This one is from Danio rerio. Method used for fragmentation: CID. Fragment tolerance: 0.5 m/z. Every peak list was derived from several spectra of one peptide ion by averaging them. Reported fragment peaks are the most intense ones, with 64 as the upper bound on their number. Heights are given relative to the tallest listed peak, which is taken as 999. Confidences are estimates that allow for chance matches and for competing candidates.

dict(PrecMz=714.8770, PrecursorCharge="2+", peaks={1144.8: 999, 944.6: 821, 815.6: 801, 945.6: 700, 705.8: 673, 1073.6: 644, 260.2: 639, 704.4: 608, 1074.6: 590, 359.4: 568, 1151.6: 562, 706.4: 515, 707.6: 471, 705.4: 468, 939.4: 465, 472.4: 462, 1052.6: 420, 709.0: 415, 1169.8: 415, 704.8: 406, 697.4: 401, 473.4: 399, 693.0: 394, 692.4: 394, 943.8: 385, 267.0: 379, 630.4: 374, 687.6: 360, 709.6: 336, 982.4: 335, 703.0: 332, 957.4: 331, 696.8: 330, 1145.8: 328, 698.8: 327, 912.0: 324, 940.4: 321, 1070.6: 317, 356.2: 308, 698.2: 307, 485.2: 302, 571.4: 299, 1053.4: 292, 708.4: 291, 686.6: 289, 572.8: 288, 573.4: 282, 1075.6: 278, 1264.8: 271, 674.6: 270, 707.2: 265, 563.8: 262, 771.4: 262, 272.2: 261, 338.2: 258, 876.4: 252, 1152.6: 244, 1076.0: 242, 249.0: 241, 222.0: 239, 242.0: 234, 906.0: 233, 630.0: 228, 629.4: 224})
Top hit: [Acetyl]-EIAEEEDVLVLK
Est. probability: 0.99
Modifications: acetylation on the N-terminus
Theoretical neutral mass: 1427.7395 Da
Explained intensity: 37%
Annotated peaks:
260.2,y2
338.2,b3-18
356.2,b3
359.4,y3
472.4,y4
485.2,b4
571.4,y5
572.8,y10^2
629.4,y11^2
686.6,y6
705.8,parent-18^2
815.6,y7
944.6,y8
957.4,b8
1070.6,b9
1073.6,y9
1144.8,y10
1145.8,y10 iso1
1169.8,b10
1264.8,b11-18